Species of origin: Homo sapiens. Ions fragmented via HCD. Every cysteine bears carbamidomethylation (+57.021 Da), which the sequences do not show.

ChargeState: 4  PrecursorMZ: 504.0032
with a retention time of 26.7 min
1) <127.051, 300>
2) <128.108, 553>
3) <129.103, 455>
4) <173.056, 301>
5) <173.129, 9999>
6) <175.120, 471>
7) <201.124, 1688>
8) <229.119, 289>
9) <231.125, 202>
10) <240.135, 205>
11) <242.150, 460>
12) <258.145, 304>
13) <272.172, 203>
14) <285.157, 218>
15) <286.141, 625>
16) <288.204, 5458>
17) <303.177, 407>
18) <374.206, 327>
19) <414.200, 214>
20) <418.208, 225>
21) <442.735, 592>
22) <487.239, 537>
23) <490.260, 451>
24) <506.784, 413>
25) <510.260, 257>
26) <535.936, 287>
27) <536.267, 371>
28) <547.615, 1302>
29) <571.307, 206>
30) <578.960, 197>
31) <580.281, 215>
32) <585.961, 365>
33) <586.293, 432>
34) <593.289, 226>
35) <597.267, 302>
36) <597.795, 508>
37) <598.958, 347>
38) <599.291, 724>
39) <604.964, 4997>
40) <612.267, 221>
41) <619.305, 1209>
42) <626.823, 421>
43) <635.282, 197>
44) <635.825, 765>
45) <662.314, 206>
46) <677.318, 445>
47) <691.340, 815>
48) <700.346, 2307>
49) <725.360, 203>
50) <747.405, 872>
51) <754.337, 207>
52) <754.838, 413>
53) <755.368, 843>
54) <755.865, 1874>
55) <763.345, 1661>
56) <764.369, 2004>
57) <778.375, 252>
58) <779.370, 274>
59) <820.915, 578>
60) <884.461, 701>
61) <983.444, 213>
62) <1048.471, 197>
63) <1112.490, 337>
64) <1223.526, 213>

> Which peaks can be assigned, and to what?
int(GD) 173.06, a2 173.13, y1 175.12, b2 201.12, int(DL) 229.12, b3-H2O 240.14, int(LQ) 242.15, b3 258.15, int(IGD) 286.14, y2 288.20, y6++ 374.21, int(GDLQ) 414.20, y7++ 442.74, y4 490.26, y8++ 506.78, y13+++ 547.62, y9++ 571.31, y14+++ 585.96, y14+++ isotope 586.29, y15+++ 604.96, y5 619.31, y10-H2O++ 626.82, y10++ 635.83, y11-H2O++ 691.34, y11++ 700.35, b7-H2O 725.36, y6 747.41, y12-H2O++ 755.37, y12-NH3++ 755.87, y12++ 764.37, y13++ 820.92, y7 884.46, b9-H2O 983.44

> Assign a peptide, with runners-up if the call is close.
SIGDLQEEEKHKESDLR
Assignment confidence: 0.99

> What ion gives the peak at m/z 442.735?
m/z 442.735, ion y7++, the last 7 residues (HKESDLR), charge 2+.